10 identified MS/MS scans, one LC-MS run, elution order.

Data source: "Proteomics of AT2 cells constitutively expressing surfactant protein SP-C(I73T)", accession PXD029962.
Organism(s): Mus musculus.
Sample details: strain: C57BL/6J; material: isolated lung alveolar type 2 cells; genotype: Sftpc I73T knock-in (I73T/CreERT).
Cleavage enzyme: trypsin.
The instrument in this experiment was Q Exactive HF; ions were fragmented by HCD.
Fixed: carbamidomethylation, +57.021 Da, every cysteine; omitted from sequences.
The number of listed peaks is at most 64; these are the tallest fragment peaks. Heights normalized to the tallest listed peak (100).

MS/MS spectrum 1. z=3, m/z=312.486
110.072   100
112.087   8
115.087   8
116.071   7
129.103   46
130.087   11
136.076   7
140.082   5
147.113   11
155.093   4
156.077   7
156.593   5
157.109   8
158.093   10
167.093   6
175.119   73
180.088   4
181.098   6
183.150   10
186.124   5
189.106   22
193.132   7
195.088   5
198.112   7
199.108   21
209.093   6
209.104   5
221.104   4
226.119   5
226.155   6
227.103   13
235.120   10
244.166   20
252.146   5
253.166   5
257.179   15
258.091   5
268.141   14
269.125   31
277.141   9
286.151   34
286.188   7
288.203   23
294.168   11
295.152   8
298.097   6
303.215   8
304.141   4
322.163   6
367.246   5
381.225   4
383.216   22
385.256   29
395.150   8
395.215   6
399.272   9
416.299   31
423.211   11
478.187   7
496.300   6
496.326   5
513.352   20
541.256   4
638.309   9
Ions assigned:
110.072 → imm H
129.103 → y1-H2O+
130.087 → y1-NH3+
147.113 → y1+
226.155 → y2-H2O+
244.166 → y2+
381.225 → y3+
541.256 → y4+
638.309 → y5+
Proposed peptide: APEPCHPK (confidence 99%)
Modifications: only the fixed ones

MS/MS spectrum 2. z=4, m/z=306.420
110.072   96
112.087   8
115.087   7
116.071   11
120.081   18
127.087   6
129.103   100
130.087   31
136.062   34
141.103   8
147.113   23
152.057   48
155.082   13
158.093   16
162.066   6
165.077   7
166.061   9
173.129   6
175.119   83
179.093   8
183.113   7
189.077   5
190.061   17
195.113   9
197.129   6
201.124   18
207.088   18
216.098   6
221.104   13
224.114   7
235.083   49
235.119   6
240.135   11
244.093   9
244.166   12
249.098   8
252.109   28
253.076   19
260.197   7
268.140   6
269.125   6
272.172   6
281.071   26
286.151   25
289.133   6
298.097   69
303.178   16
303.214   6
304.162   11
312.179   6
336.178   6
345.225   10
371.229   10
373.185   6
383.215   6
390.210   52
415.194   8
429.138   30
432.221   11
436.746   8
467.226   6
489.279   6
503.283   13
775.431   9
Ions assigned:
110.072 → imm H
129.103 → y1-H2O+
130.087 → y1-NH3+
147.113 → y1+
260.197 → y2+
371.229 → y3-NH3+
436.746 → y8++
503.283 → y4+
775.431 → y7+
Proposed peptide: VNHPGSKDQLK (confidence 99%)
Modifications: none

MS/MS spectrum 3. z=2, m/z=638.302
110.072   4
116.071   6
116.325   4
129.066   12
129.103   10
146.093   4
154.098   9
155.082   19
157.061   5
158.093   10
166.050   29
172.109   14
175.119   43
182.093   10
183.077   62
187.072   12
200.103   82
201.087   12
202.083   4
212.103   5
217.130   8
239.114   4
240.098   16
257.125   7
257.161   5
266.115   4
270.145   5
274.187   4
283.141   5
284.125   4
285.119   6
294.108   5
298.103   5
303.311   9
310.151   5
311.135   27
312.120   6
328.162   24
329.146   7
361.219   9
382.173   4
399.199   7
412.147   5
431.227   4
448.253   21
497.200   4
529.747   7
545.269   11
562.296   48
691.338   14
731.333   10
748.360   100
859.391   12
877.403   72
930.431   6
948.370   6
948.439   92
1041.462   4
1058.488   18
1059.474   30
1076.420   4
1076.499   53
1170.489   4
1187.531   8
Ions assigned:
158.093 → y1-NH3+
172.109 → a2+
175.119 → y1+
182.093 → b2-H2O+
183.077 → b2-NH3+
187.072 → internal EG
200.103 → b2+
201.087 → internal AE
202.083 → internal NS
257.125 → internal QQ
257.161 → y2-NH3+
274.187 → y2+
310.151 → b3-H2O+
311.135 → b3-NH3+
328.162 → b3+
329.146 → internal QAE
361.219 → y3+
382.173 → b4-NH3+
399.199 → b4+
431.227 → y4-NH3+
448.253 → y4+
529.747 → y10-H2O++
545.269 → y5-NH3+
562.296 → y5+
691.338 → y6+
731.333 → y7-NH3+
748.360 → y7+
859.391 → y8-H2O+
877.403 → y8+
930.431 → y9-H2O+
948.439 → y9+
1058.488 → y10-H2O+
1059.474 → y10-NH3+
1076.499 → y10+
1187.531 → y11-NH3+
Proposed peptide: AQQAEGENSSVR (confidence 99%)
Modifications: none

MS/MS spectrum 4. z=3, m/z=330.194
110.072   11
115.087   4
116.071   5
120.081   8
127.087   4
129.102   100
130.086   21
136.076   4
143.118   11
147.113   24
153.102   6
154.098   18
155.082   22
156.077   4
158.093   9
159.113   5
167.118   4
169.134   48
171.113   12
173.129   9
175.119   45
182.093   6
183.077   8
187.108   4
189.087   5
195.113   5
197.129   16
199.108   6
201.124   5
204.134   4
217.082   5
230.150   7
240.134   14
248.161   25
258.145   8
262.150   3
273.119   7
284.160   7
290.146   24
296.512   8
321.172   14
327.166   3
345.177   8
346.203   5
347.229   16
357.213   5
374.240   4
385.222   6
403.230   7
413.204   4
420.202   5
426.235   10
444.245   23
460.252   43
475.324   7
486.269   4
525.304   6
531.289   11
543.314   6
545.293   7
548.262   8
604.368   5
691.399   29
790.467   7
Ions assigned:
116.071 → y2-NH3++
129.102 → y1-H2O+
130.086 → y1-NH3+
147.113 → y1+
171.113 → a2+
199.108 → b2+
230.150 → y2-H2O+
248.161 → y2+
284.160 → internal PVS
296.512 → y8+++
327.166 → internal SEK-H2O
345.177 → internal SEK
346.203 → y6++
347.229 → y3+
357.213 → internal EKV
413.204 → internal PVSE
444.245 → internal VSEK
475.324 → y4+
604.368 → y5+
691.399 → y6+
790.467 → y7+
Proposed peptide: TPVSEKVTK (confidence 99%)
Modifications: none

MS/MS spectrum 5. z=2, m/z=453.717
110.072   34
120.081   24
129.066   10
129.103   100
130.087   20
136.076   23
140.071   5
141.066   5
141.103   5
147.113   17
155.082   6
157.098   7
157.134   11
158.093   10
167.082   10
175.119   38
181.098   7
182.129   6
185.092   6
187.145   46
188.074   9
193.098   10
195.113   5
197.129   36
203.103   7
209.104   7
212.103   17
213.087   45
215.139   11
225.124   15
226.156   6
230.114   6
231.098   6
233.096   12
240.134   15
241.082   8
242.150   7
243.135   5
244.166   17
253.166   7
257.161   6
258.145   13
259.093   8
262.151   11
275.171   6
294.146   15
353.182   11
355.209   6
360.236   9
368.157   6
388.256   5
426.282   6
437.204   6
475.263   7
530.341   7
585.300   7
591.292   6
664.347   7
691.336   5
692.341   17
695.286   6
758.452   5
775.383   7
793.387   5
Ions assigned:
129.103 → y1-H2O+
130.087 → y1-NH3+
147.113 → y1+
233.096 → a2+
257.161 → y2-H2O+
258.145 → y2-NH3+
275.171 → y2+
388.256 → y3+
775.383 → y6+
Proposed peptide: MEEELQK (confidence 90%)
Modifications: none

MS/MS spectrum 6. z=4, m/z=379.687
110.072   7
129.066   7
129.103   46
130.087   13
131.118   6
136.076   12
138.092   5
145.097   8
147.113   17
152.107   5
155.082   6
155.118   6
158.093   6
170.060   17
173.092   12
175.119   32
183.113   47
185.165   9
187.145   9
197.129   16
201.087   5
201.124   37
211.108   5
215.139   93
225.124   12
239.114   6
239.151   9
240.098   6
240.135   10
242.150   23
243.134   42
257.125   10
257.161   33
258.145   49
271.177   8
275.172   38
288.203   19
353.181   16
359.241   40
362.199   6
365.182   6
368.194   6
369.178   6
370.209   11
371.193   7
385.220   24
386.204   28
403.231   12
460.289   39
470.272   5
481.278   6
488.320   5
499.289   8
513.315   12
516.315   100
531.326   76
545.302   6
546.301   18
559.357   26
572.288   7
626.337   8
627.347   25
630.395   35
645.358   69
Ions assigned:
110.072 → imm H
129.103 → y1-H2O+
130.087 → y1-NH3+
136.076 → imm Y
147.113 → y1+
173.092 → a2+
201.087 → b2+
362.199 → y6++
626.337 → y5+
Proposed peptide: AENYDISPADRHK (confidence 90%)
Modifications: none

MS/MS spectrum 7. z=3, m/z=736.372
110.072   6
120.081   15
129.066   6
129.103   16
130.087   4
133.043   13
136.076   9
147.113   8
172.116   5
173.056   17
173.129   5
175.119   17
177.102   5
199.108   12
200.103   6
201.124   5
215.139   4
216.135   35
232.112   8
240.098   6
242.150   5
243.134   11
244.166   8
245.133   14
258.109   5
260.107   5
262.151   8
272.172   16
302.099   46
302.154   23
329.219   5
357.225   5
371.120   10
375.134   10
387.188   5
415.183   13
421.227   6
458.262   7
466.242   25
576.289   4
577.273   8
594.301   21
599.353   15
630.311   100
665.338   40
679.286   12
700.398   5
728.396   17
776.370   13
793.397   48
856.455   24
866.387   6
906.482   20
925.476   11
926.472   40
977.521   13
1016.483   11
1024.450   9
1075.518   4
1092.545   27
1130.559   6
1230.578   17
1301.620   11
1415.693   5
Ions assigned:
120.081 → imm F
133.043 → imm C(cam)
173.129 → a2+
175.119 → y1+
200.103 → internal QA
201.124 → b2+
215.139 → internal LE-CO
232.112 → internal CV-CO
240.098 → internal EQ-H2O
242.150 → internal LQ
243.134 → internal LE
258.109 → internal EQ
260.107 → internal CV
262.151 → y2+
357.225 → b3+
375.134 → internal CVD
466.242 → y4+
576.289 → y5-H2O+
577.273 → y5-NH3+
594.301 → y5+
599.353 → b5+
665.338 → y6+
700.398 → a6+
728.396 → b6+
776.370 → y7-NH3+
793.397 → y7+
856.455 → b7+
906.482 → y8+
977.521 → y9+
1016.483 → b8+
1075.518 → y10-NH3+
1092.545 → y10+
1230.578 → b10+
1301.620 → b11+
Proposed peptide: LSRLEEQCVDALQAQGFSR (confidence 99%)
Modifications: only the fixed ones

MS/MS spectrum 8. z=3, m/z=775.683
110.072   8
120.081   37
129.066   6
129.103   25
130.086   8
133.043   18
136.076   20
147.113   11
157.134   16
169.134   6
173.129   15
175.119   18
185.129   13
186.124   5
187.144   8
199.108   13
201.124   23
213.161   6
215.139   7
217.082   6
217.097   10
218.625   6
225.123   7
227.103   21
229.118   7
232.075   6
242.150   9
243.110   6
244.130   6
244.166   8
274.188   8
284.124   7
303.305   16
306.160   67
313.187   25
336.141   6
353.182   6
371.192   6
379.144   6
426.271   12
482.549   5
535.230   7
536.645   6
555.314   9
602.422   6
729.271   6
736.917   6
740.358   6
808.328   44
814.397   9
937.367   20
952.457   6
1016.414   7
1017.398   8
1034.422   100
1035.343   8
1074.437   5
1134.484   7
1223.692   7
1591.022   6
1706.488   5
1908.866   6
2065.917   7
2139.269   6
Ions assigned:
120.081 → imm F
133.043 → imm C(cam)
157.134 → a2+
175.119 → y1+
185.129 → b2+
199.108 → internal PE-CO
217.082 → internal SE
227.103 → internal PE
232.075 → internal CA
242.150 → internal LQ
284.124 → internal PEG
306.160 → y2+
313.187 → b3+
353.182 → internal QLE-H2O
371.192 → internal QLE
379.144 → internal FCA
426.271 → b4+
535.230 → y4+
555.314 → b5+
808.328 → y7+
814.397 → b8+
937.367 → y8+
1016.414 → y9-H2O+
1017.398 → y9-NH3+
1034.422 → y9+
Proposed peptide: ALQLEDGSFCAVPEGSENDMR (confidence 90%)
Modifications: only the fixed ones

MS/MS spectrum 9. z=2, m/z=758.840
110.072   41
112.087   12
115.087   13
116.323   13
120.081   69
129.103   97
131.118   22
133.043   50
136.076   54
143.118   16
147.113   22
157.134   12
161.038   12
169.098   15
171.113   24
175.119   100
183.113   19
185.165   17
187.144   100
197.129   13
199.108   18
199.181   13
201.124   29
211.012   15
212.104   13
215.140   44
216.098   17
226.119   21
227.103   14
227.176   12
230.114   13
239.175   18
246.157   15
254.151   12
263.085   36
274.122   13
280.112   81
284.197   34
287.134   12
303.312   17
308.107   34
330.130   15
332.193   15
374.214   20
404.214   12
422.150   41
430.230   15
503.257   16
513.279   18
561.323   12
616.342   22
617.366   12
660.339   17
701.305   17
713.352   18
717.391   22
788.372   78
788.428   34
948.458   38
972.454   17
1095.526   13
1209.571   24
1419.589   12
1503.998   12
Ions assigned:
112.087 → imm R-NH3
120.081 → imm F
133.043 → a1+
175.119 → y1+
246.157 → y2+
280.112 → a2+
308.107 → b2+
374.214 → y3+
422.150 → b3+
503.257 → y4+
616.342 → y5+
717.391 → y6+
788.428 → y7+
948.458 → y8+
1095.526 → y9+
1209.571 → y10+
Proposed peptide: CFNFCATIEQAR (confidence 99%)
Modifications: only the fixed ones
Probable co-eluting peptide: VAILVDDMADTCGTICHAADK, 3+, precursor 759.35. Ions: y1+ 147.113, b2+ 171.113, b3+ 284.197, y4+ 404.214, y6+ 701.305, y9+ 972.454

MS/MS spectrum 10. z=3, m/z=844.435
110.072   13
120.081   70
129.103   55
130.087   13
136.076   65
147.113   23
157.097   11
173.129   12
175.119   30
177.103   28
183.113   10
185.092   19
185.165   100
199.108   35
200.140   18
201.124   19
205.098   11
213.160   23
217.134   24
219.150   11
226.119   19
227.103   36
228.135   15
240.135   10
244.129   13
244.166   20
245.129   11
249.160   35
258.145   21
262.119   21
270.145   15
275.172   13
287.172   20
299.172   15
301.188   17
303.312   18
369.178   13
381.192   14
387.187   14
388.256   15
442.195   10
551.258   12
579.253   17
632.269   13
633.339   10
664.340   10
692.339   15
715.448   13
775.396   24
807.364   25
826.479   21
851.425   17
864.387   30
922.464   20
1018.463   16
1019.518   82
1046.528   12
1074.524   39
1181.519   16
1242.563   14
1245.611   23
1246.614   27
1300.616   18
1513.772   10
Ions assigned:
110.072 → imm H
120.081 → imm F
129.103 → y1-H2O+
130.087 → y1-NH3+
147.113 → y1+
185.165 → a2+
213.160 → b2+
258.145 → y2-NH3+
275.172 → y2+
388.256 → y3+
442.195 → internal PSQE
579.253 → internal PSQEH
632.269 → internal PFSNGE
692.339 → internal PSQEHL
775.396 → y7+
922.464 → y8+
1019.518 → b9+
1245.611 → y11+
1246.614 → y11+ iso1
Proposed peptide: VIPSQEHLDGPLPEPFSNGEIQK (confidence 90%)
Modifications: none